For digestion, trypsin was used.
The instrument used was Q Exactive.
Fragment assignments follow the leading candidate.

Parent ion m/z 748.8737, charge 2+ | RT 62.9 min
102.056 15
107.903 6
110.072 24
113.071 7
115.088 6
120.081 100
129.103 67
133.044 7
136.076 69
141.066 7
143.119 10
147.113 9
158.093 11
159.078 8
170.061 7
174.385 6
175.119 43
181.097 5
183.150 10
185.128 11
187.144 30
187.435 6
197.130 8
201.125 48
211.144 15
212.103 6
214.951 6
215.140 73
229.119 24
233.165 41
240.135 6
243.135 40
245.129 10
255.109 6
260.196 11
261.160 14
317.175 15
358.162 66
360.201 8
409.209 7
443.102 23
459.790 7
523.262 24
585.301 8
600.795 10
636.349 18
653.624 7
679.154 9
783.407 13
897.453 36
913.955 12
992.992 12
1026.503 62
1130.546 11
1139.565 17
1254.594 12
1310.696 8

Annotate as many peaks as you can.
m/z 120.08: immonium F
m/z 215.14: a_2
m/z 136.08: immonium Y
m/z 358.16: b_3
m/z 1026.50: y_8
m/z 201.13: int. DI-CO
m/z 175.12: y_1
m/z 233.17: int. FI-CO
m/z 243.14: b_2
m/z 897.45: y_7
m/z 523.26: y_4
m/z 229.12: int. DI
m/z 636.35: y_5
m/z 102.06: immonium E
m/z 261.16: int. FI
m/z 783.41: y_6
m/z 158.09: y_1-NH3
m/z 360.20: y_3

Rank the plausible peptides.
1) LEDIENFIYANR, 99%

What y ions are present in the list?
y1, y3, y4, y5, y6, y7 and y8.

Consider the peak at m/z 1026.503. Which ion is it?
m/z 1026.503 corresponds to y_8, i.e. the last 8 residues (ENFIYANR), charge 1+.